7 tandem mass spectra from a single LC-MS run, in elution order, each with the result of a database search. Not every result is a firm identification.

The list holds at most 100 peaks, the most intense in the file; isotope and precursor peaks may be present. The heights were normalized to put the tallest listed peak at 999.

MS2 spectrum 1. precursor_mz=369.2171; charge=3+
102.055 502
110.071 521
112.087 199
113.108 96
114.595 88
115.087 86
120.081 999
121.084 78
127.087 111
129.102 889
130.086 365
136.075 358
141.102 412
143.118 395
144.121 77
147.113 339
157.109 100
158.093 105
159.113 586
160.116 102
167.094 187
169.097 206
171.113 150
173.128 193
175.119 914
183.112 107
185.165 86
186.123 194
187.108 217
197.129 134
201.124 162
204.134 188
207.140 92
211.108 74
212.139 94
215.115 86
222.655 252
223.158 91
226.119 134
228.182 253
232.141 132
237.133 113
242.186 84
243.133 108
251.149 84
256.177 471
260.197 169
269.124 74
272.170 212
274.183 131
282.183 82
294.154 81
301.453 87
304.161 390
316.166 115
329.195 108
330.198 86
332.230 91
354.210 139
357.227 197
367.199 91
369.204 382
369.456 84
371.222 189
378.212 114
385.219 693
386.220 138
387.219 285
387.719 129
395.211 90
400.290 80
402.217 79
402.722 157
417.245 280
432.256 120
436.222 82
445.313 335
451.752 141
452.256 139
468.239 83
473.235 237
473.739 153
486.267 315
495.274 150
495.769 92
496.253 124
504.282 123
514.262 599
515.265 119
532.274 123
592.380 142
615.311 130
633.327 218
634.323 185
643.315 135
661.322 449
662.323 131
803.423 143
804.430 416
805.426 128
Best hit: no peptide assigned

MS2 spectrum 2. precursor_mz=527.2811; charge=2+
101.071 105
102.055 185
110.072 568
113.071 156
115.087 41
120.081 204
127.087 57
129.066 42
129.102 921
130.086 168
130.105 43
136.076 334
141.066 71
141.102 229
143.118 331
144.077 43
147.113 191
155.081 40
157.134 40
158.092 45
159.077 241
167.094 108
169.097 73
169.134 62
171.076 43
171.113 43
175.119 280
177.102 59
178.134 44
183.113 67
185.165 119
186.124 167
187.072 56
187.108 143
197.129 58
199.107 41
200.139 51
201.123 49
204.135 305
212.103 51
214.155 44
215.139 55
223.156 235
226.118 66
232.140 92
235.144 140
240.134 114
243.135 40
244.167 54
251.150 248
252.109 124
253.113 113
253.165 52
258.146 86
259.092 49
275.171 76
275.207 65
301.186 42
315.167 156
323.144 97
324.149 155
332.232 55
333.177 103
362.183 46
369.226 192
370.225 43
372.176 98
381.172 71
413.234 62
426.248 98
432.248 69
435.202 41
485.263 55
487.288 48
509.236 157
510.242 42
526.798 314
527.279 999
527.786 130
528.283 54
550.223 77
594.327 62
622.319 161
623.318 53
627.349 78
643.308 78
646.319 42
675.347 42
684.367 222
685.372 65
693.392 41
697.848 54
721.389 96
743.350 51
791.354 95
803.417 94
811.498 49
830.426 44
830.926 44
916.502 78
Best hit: HLEEIVE[Carbamidomethyl]K - 75%
Identified fragments: 147.113 (y1), 333.177 (y2), 432.248 (y3), 803.417 (y6), 916.502 (y7), 251.150 (b2), 509.236 (b4), 622.319 (b5), 721.389 (b6), 129.102 (y1-H2O), 130.086 (y1-NH3), 315.167 (y2-H2O), 362.183 (b3-H2O), 223.156 (a2), 594.327 (a5), 693.392 (a6), 372.176 (int. LEE), 485.263 (int. LEEI), 102.055 (E immonium), 110.072 (H immonium), 130.105 (y1-H2O 13C), 510.242 (b4 13C), 623.318 (b5 13C)

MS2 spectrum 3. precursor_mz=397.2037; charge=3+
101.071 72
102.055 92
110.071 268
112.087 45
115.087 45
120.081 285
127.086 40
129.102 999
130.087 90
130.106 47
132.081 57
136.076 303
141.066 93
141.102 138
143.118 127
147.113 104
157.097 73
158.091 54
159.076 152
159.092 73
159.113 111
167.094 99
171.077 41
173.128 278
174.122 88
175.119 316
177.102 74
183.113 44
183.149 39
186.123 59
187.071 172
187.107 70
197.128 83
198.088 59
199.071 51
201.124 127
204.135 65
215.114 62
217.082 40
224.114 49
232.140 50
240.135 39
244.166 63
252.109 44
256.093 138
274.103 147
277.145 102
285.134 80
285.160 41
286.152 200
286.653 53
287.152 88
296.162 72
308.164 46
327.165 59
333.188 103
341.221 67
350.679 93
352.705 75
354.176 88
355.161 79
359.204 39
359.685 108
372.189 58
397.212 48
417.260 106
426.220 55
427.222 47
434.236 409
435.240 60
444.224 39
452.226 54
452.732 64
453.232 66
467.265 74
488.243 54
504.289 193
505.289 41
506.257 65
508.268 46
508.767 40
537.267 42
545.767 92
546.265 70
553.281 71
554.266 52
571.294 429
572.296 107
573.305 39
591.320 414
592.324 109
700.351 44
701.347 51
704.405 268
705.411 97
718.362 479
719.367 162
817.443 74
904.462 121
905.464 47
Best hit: no peptide assigned

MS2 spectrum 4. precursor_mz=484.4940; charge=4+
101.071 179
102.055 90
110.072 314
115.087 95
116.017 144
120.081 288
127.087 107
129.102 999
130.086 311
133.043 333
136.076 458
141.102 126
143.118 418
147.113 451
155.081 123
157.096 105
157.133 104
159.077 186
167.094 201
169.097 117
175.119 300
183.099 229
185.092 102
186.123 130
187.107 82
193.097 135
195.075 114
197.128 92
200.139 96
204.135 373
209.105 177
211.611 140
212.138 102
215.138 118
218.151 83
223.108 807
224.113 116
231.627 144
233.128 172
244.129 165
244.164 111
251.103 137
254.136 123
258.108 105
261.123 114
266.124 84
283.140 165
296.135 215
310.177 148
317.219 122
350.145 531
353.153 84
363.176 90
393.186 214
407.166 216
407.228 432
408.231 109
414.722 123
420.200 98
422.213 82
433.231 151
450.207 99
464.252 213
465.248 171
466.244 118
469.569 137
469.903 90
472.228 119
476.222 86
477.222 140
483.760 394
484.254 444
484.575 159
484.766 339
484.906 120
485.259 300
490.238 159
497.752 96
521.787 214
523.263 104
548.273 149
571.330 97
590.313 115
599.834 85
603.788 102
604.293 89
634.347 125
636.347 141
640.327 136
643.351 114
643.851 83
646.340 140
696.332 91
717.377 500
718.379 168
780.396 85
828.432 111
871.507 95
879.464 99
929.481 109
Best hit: AHSPPC[Carbamidomethyl]SGVLTH[Carbamidomethyl]QVPYK - 75%
Identified fragments: 147.113 (y1), 310.177 (y2), 407.228 (y3), 634.347 (y5), 828.432 (y6), 414.722 (y6²⁺), 929.481 (y7), 465.248 (y7²⁺), 521.787 (y8²⁺), 571.330 (y9²⁺), 599.834 (y10²⁺), 643.351 (y11²⁺), 209.105 (b2), 296.135 (b3), 393.186 (b4), 490.238 (b5), 477.222 (b13³⁺), 129.102 (y1-H2O), 130.086 (y1-NH3), 472.228 (b5-H2O), 244.129 (int. SGV), 422.213 (int. H[Carbamidomethyl]QV), 523.263 (int. TH[Carbamidomethyl]QV), 101.071 (Q immonium), 110.072 (H immonium), 133.043 (C(cam) immonium), 136.076 (Y immonium), 408.231 (y3 13C), 643.851 (y11²⁺ 13C)

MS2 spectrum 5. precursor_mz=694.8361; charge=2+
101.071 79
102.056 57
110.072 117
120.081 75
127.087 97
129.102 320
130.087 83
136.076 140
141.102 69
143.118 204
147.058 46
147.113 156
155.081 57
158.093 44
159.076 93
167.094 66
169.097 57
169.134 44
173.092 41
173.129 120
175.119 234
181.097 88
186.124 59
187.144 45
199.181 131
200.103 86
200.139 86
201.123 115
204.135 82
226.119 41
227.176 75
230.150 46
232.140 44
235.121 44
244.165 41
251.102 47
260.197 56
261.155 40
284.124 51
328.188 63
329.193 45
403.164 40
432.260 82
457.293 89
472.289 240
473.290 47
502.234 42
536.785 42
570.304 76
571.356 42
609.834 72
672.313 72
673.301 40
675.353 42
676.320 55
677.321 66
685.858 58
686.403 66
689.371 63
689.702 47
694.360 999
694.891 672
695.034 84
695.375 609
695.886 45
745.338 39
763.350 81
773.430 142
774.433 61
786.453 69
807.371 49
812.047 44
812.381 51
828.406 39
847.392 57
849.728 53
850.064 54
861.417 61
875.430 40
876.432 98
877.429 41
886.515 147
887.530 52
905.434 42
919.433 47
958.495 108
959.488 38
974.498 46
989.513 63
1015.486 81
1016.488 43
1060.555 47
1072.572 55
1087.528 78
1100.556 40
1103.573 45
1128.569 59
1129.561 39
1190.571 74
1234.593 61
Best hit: ATEED[Carbamidomethyl]SQVPSIR - 40%
Identified fragments: 175.119 (y1), 472.289 (y4), 571.356 (y5), 786.453 (y7), 958.495 (y8), 1087.528 (y9), 173.092 (b2), 158.093 (y1-NH3), 155.081 (b2-H2O), 284.124 (b3-H2O), 101.071 (Q immonium), 102.056 (E immonium), 473.290 (y4 13C)

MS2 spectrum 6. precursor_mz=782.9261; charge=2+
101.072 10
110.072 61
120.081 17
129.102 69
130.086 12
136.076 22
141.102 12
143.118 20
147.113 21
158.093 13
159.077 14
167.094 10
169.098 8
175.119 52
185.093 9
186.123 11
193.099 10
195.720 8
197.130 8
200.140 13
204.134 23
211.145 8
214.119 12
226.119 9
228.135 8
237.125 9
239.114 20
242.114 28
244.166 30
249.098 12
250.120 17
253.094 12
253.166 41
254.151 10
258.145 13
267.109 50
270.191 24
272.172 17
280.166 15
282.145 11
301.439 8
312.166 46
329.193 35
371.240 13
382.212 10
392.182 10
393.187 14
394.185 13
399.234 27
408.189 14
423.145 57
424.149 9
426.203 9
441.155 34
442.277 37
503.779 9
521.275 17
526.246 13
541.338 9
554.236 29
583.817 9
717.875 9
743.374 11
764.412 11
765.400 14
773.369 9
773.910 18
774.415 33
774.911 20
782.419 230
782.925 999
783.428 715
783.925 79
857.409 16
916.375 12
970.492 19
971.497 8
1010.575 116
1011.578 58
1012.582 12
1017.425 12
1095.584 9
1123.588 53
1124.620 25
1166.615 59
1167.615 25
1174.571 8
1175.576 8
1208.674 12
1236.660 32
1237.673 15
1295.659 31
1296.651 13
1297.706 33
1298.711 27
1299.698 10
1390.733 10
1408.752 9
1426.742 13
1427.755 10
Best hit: LREPVLND[Carbamidomethyl]ELPGR - 70%
Identified fragments: 175.119 (y1), 329.193 (y3), 442.277 (y4), 743.374 (y6), 857.409 (y7), 970.492 (y8), 1166.615 (y10), 583.817 (y10²⁺), 1295.659 (y11), 270.191 (b2), 399.234 (b3), 1123.588 (b9), 1236.660 (b10), 1390.733 (b12), 158.093 (y1-NH3), 312.166 (y3-NH3), 717.875 (y12-NH3²⁺), 253.166 (b2-NH3), 382.212 (b3-NH3), 371.240 (a3), 1095.584 (a9), 773.910 (precursor-H2O²⁺), 774.415 (precursor-NH3²⁺), 782.925 (precursor²⁺), 774.911 (precursor-NH3²⁺ 13C), 783.428 (precursor²⁺ 13C), 783.925 (precursor²⁺ 13C2), 971.497 (y8 13C), 1167.615 (y10 13C), 1237.673 (b10 13C), 1296.651 (y11 13C)

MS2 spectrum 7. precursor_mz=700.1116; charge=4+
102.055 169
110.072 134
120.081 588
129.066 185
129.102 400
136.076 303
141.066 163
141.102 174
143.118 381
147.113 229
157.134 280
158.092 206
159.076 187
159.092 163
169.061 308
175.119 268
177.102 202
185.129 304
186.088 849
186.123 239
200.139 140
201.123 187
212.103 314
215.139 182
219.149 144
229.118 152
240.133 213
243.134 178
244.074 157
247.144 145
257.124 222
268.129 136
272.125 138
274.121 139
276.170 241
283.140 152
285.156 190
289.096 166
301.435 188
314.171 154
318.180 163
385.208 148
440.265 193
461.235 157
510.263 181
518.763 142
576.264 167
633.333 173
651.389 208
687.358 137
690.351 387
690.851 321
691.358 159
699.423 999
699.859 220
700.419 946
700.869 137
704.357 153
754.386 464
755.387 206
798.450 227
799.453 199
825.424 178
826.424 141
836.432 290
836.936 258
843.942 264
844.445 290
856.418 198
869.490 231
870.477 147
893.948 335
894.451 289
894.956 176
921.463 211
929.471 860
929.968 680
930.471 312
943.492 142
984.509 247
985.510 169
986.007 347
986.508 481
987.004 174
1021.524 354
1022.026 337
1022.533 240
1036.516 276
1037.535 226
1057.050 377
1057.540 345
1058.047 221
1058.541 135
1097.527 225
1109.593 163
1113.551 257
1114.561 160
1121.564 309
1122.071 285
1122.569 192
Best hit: GQNAALEAAIADAEQRGELAIKDAQDK with an M+1 precursor - 99%
Identified fragments: 147.113 (y1), 461.235 (y4), 576.264 (y5), 704.357 (y6), 836.432 (y15²⁺), 893.948 (y16²⁺), 929.471 (y17²⁺), 986.007 (y18²⁺), 1021.524 (y19²⁺), 1057.050 (y20²⁺), 1121.564 (y21²⁺), 186.088 (b2), 129.102 (y1-H2O), 870.477 (y8-H2O), 169.061 (b2-NH3), 158.092 (a2), 699.859 (precursor⁴⁺), 257.124 (int. NAA), 272.125 (int. EAA), 314.171 (int. ALE), 385.208 (int. AALE), 102.055 (E immonium), 836.936 (y15²⁺ 13C), 894.451 (y16²⁺ 13C), 894.956 (y16²⁺ 13C2), 929.968 (y17²⁺ 13C), 930.471 (y17²⁺ 13C2), 986.508 (y18²⁺ 13C), 987.004 (y18²⁺ 13C2), 1022.026 (y19²⁺ 13C), 1022.533 (y19²⁺ 13C2), 1122.071 (y21²⁺ 13C), 1122.569 (y21²⁺ 13C2)

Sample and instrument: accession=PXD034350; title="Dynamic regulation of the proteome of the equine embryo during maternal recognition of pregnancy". Species sampled: Equus caballus. The protease used was trypsin. Fragmentation by HCD; spectra measured on Q Exactive HF.